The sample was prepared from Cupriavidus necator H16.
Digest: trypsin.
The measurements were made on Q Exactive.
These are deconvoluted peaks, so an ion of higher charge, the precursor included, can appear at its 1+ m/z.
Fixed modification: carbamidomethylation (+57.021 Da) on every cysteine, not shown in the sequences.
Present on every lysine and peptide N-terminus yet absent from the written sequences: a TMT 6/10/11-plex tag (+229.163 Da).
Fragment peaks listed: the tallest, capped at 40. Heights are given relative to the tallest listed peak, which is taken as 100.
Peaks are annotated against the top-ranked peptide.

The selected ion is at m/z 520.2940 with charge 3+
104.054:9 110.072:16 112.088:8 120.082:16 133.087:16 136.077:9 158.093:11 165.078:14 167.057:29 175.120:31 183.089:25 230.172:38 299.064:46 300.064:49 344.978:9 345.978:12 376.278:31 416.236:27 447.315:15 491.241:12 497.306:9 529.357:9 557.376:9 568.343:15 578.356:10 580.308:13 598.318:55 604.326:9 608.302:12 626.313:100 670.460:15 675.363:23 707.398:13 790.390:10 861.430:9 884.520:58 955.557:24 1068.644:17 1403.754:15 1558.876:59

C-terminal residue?
The residue is arginine (R).

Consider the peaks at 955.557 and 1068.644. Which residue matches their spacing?
It works out to 113.087, which fits leucine or isoleucine (L/I) (residue mass 113.084).

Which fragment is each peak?
175.12 -> y1+ +R | 491.24 -> y4+ +MNA | 604.33 -> y5+ +L | 675.36 -> y6+ +A | 790.39 -> y7+ +D | 861.43 -> y8+ +A | 884.52 -> b6+ | 955.56 -> b7+ +A | 1068.64 -> b8+ +L | 158.09 -> y1-NH3+ | 497.31 -> b2-NH3+ | 568.34 -> b3-NH3+ | 557.38 -> a3+ | 1558.88 -> parent+ | 104.05 -> immonium M | 112.09 -> immonium R-NH3 | 230.17 -> tag ion

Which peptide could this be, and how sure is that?
- RQALADALMNAR | 99%

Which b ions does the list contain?
b6, b7 and b8.

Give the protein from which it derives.
Phenylalanine--tRNA ligase alpha subunit (pheS, Q0KBY9), residues 76 to 87.

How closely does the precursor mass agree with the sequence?
Expected m/z 520.2944; deviation -0.7 ppm.